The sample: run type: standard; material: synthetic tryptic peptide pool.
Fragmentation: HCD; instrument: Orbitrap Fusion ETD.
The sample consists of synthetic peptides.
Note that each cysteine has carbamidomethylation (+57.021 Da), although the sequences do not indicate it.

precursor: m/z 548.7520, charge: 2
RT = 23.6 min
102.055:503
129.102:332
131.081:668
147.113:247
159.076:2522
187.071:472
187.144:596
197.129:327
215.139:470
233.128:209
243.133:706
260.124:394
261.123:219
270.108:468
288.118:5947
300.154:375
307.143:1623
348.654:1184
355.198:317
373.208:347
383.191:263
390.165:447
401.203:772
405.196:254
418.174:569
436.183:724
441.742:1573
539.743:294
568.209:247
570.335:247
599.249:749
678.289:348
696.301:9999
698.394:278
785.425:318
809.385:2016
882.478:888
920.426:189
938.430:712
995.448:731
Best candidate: TGEIPYECK (prob. 50%) or TGELPYECK (prob. 50%)
Identified fragments (top candidate): 102.055: E immonium | 129.102: y1-H2O+ | 131.081: a2+ | 147.113: y1+ | 159.076: b2+ | 187.071: int(GE) | 215.139: int(EI-CO) | 233.128: int(PY-CO) | 243.133: int(EI) | 260.124: a3+ | 261.123: int(PY) | 270.108: b3-H2O+ | 288.118: b3+ | 300.154: int(GEI) | 307.143: y2+ | 348.654: y5++ | 373.208: a4+ | 383.191: b4-H2O+ | 390.165: int(PYE) | 401.203: b4+ | 405.196: y6++ | 418.174: y3-H2O+ | 436.183: y3+ | 539.743: precursor-H2O++ | 599.249: y4+ | 678.289: y5-H2O+ | 696.301: y5+ | 809.385: y6+ | 938.430: y7+ | 995.448: y8+